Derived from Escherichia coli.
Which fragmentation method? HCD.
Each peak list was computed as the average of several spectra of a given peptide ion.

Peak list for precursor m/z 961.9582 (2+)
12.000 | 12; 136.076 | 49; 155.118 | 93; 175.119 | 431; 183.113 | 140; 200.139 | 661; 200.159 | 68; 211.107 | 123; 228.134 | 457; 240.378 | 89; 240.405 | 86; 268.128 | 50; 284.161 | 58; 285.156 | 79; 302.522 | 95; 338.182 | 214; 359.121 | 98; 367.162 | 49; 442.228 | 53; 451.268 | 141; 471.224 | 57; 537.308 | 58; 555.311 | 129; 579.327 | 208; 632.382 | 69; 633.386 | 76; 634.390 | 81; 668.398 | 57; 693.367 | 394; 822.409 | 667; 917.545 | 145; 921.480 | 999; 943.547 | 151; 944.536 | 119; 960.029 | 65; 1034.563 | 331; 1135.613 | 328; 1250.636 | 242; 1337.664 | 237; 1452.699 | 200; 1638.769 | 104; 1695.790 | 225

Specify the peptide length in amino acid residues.
Peptide length = 18 residues.

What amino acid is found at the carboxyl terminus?
Arginine, R.

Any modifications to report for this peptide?
The answer is no.

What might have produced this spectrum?
NLGGEDSDTIVENGAIYR
Assignment confidence: high

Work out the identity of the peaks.
  136.076 imm. Y
  175.119 y1
  200.139 a2
  211.107 b2-NH3
  228.134 b2
  268.128 b3-NH3
  285.156 b3
  338.182 y2
  359.121 int GGED
  451.268 y3
  471.224 b5
  579.327 y5
  693.367 y6
  822.409 y7
  921.480 y8
  1034.563 y9
  1135.613 y10
  1250.636 y11
  1337.664 y12
  1452.699 y13
  1638.769 y15
  1695.790 y16

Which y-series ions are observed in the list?
y1, y2, y3, y5, y6, y7, y8, y9, y10, y11, y12, y13, y15 and y16.

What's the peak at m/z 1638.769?
The peak at m/z 1638.769 is y15: the last 15 residues (GEDSDTIVENGAIYR), charge 1+.

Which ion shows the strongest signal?
m/z 921.480 is due to y8, that is, the last 8 residues (VENGAIYR), charge 1+.